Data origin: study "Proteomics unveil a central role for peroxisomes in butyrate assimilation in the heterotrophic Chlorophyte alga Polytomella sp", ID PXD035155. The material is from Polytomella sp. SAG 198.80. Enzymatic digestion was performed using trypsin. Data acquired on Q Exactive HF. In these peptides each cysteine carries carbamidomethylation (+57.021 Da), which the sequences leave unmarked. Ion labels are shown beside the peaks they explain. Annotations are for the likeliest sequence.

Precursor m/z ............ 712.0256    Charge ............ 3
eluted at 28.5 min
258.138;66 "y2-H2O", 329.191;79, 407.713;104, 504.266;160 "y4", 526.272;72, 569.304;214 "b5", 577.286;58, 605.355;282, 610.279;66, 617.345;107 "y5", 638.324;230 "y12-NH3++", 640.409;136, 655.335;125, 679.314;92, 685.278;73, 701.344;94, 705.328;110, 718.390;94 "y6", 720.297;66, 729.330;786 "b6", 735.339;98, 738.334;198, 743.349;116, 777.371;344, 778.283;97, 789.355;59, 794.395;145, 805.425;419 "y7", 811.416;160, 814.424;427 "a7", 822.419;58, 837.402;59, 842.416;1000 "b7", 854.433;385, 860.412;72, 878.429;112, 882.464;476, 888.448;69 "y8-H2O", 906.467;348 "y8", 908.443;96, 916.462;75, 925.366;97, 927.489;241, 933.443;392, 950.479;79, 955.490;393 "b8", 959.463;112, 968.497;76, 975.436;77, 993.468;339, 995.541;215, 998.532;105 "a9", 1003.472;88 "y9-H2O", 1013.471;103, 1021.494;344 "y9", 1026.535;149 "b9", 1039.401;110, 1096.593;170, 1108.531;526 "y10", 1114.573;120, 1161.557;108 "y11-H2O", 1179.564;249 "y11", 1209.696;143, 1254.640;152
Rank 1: VTRPDCILASN(deam)TSTIDIEK (prob. 99%)
Monoisotopic mass: 2133.0623 Da
Error: -3.5 ppm
Intensity explained: 48%
Bond coverage: 11 of 18
Protein match: 3-hydroxyacyl-CoA dehydrogenase (PPAR00522_LOCUS4198, A0A7S0UTE4)
Location: 411-429
Precursor neutral mass: 2133.055 Da
Order taken from the database: V1-D5, D16-K19